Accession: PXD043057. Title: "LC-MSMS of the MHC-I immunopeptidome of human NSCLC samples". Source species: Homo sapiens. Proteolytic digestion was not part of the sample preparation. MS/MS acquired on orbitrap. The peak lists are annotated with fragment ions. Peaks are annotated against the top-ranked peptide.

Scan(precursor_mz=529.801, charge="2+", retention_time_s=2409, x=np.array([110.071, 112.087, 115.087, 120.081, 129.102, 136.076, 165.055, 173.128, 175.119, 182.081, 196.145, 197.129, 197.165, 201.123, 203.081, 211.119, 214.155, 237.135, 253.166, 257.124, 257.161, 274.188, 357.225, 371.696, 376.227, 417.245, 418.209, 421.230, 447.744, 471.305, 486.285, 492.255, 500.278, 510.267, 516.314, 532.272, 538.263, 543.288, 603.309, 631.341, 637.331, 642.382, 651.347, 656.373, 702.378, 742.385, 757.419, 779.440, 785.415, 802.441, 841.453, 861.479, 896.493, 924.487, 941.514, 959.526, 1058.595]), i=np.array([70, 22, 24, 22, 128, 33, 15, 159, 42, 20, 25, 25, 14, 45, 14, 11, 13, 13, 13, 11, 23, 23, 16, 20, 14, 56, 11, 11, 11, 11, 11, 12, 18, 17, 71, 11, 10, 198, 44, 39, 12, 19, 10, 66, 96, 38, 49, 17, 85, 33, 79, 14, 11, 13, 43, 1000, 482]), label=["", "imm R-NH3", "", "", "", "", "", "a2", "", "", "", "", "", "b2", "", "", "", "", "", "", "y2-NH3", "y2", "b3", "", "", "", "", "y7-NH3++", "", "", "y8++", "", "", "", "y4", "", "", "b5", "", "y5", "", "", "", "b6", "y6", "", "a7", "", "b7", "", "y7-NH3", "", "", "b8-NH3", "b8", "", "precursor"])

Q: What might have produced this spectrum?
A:
1. SLRADIERV, very strong, 99%

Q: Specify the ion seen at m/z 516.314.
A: m/z 516.314: y4, the last 4 residues (IERV), charge 1+.

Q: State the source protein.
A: Plasmalemma vesicle-associated protein (PLVAP, Q9BX97), residues 289 to 297.